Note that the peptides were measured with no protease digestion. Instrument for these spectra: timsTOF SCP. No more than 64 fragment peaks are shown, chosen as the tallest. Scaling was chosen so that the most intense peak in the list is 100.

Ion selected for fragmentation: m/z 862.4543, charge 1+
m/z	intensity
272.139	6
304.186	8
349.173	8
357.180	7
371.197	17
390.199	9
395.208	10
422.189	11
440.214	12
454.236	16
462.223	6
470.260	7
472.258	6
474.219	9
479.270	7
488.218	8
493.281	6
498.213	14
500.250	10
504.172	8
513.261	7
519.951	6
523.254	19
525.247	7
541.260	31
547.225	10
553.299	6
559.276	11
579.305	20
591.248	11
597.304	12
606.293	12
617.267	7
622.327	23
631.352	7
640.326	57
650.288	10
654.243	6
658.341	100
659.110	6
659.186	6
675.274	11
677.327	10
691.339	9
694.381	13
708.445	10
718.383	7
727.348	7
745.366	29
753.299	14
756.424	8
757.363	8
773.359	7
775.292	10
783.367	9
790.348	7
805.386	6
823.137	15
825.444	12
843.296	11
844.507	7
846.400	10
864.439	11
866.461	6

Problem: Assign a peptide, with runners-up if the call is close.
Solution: SPVSSTVSV, very strong

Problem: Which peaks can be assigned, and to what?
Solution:
y3 304.186
y6 579.305
b4 371.197
b6 559.276
b7 658.341
b8 745.366
b5-H2O 440.214
b6-H2O 541.260
b7-H2O 640.326
b8-H2O 727.348

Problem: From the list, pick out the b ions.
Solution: b4, b6, b7 and b8.

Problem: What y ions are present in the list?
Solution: y3 and y6.

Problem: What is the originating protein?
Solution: Helicase SRCAP (SRCAP, Q6ZRS2), residues 1425 to 1433.